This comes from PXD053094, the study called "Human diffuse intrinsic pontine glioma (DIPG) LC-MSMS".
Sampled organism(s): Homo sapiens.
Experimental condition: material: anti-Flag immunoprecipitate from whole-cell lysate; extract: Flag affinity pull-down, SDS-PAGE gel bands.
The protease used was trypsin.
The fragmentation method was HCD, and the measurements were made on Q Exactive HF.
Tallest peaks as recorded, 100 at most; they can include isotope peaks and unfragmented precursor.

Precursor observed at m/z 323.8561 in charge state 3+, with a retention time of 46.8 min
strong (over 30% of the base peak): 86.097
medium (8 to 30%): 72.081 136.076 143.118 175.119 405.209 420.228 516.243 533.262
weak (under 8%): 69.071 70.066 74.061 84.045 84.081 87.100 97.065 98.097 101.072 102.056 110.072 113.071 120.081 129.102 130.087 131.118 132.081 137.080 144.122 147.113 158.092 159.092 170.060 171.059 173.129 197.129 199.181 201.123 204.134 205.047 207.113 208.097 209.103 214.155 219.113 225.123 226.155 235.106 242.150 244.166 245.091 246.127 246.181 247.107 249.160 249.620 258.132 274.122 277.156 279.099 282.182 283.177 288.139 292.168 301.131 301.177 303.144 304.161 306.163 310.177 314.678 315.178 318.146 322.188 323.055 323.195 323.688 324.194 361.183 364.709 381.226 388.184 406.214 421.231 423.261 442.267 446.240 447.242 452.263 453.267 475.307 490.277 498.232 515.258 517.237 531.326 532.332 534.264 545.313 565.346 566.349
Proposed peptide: [Carbamidomethyl]-LAYIAHPK
Match probability: 0.70
Neutral mass: 968.546 Da
Annotated peaks:
86.10,immonium L/I
405.21,b3
143.12,a1
136.08,immonium Y
84.08,immonium K-17
244.17,y2
207.11,internal AY-28
129.10,y1-18
565.35,y5
452.26,y4
147.11,y1
70.07,immonium P
110.07,immonium H
249.16,internal YI-28
87.10,immonium L/I+i
322.19,internal IAH
242.15,b2
130.09,y1-17
406.21,b3+i
214.16,a2
283.18,y5^2
226.16,y2-18
235.11,internal AY
209.10,internal AH
364.71,y6^2
74.06,y1^2
381.23,y3
566.35,y5+i
453.27,y4+i
144.12,a1+i
137.08,immonium Y+i
277.16,internal YI